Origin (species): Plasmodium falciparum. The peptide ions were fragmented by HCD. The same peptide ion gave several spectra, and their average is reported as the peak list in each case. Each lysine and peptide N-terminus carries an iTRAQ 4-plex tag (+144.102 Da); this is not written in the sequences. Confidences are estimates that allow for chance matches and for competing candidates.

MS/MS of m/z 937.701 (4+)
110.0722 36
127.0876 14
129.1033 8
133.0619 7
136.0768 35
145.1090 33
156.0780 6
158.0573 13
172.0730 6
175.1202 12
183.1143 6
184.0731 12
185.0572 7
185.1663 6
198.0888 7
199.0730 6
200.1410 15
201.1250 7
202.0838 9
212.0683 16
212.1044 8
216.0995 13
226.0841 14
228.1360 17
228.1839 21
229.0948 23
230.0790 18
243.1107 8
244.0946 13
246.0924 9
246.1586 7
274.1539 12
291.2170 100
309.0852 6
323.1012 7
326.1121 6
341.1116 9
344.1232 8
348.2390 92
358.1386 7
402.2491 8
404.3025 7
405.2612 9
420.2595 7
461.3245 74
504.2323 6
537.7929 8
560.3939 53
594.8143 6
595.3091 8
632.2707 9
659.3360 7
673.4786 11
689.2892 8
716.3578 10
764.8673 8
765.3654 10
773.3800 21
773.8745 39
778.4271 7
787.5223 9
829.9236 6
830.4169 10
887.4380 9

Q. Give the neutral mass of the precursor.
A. Computed: 3746.775 Da. Method: (m/z − 1.00728) × 4.

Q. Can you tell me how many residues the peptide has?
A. It has 29 residues.

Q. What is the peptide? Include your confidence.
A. ENDEGLKNENNINNNEDNQNDNMNIVLGK (99%)

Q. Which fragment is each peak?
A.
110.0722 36 unknown
127.0876 14 unknown
129.1033 8 unknown
133.0619 7 unknown
136.0768 35 unknown
145.1090 33 whole tag
156.0780 6 unknown
158.0573 13 unknown
172.0730 6 unknown
175.1202 12 unknown
183.1143 6 unknown
184.0731 12 unknown
185.0572 7 unknown
185.1663 6 unknown
198.0888 7 unknown
199.0730 6 unknown
200.1410 15 int. NI-28
201.1250 7 unknown
202.0838 9 int. ND-28
212.0683 16 unknown
212.1044 8 unknown
216.0995 13 int. NE-28
226.0841 14 int. NE-18
228.1360 17 int. NI
228.1839 21 unknown
229.0948 23 int. NN
230.0790 18 int. ND
243.1107 8 int. NQ
244.0946 13 int. NE
246.0924 9 int. NM
246.1586 7 a(1)
274.1539 12 b(1)
291.2170 100 y(1)
309.0852 6 unknown
323.1012 7 unknown
326.1121 6 unknown
341.1116 9 unknown
344.1232 8 int. NDN
348.2390 92 y(2)
358.1386 7 int. NEN
402.2491 8 unknown
404.3025 7 unknown
405.2612 9 unknown
420.2595 7 unknown
461.3245 74 y(3)
504.2323 6 unknown
537.7929 8 b(7)^2+
560.3939 53 y(4)
594.8143 6 b(8)^2+
595.3091 8 b(8)^2+ isotope
632.2707 9 b(4)
659.3360 7 b(9)^2+
673.4786 11 y(5)
689.2892 8 b(5)
716.3578 10 b(10)^2+
764.8673 8 b(11)-17^2+
765.3654 10 b(11)-17^2+ isotope
773.3800 21 b(11)^2+
773.8745 39 unknown
778.4271 7 unknown
787.5223 9 y(6)
829.9236 6 b(12)^2+
830.4169 10 b(12)^2+ isotope
887.4380 9 unknown

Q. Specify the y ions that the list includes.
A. y1, y2, y3, y4, y5 and y6.

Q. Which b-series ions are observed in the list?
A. b1, b4, b5, b7, b8, b9, b10, b11 and b12.

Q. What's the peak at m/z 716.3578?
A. The signal at m/z 716.3578 is annotated b(10)^2+: the first 10 residues (ENDEGLKNEN), charge 2+.